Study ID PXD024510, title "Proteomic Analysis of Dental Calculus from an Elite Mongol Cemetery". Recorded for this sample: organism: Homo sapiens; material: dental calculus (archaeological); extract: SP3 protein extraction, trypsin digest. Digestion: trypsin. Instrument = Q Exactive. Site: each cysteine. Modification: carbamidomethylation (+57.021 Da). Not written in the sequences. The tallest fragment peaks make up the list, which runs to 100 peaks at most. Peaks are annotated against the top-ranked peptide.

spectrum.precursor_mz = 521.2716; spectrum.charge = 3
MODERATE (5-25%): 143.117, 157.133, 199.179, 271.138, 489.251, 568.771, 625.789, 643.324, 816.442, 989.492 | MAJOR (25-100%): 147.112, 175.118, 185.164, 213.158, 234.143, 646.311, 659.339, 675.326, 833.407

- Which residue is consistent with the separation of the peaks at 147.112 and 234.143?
  Spacing 87.031 -> serine (S), residue mass 87.032.

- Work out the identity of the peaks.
  147.11 (y1), 234.14 (y2), 833.41 (y8), 989.49 (y10), 568.77 (y11²⁺), 625.79 (y12²⁺), 675.33 (y13²⁺), 213.16 (b2), 643.32 (y13-CH4SO²⁺), 185.16 (a2)

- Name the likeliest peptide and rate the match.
  IVVNM(ox)GVGEAARDSK (near certain)

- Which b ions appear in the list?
  b2.

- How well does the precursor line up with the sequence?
  0.0 ppm, based on a calculated m/z of 521.2716.

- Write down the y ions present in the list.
  y1, y2, y8, y10, y11, y12 and y13.

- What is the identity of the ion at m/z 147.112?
  m/z 147.112 is labelled y1, which refers to the last residue (K), charge 1+.